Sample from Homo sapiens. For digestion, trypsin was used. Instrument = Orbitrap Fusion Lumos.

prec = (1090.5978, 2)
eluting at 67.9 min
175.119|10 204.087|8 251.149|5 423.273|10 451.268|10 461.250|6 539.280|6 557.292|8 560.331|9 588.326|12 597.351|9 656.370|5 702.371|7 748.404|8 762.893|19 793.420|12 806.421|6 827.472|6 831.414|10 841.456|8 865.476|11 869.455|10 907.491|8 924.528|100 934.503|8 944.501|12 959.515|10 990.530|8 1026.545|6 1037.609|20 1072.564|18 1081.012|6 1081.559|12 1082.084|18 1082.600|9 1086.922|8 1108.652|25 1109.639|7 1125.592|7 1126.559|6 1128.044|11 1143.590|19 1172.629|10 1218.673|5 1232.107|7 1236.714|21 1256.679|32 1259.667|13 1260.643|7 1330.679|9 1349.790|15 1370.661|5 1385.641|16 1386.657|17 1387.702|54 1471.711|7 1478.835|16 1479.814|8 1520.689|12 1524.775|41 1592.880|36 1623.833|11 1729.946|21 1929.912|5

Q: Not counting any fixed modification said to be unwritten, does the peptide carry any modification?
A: The answer is no.

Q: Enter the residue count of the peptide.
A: 20 residues long.

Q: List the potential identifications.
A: LSLHHNELQALPGPVLSQAR [secure]

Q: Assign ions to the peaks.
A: 175.119 [y1], 251.149 [internal-LH], 423.273 [a4], 451.268 [b4], 461.250 [y4], 560.331 [a5], 588.326 [b5], 656.370 [y6-17], 702.371 [b6], 827.472 [y8], 831.414 [b7], 865.476 [y16(2+)], 907.491 [y9-17], 924.528 [y9], 944.501 [b8], 959.515 [b18-17(2+)], 990.530 [y18(2+)], 1037.609 [y10], 1072.564 [b9], 1082.084 [precursor-17(2+)], 1108.652 [y11], 1125.592 [b10-18], 1126.559 [b10-17], 1143.590 [b10], 1236.714 [y12], 1256.679 [b11], 1349.790 [y13], 1478.835 [y14], 1592.880 [y15], 1729.946 [y16]
Further peaks fit a co-eluting peptide: AGESVLVHGASGGVGLAAC[Carbamidomethyl]QIAR [z=2] - 557.292 [b6], 793.420 [b8], 1172.629 [y12], 1524.775 [y16]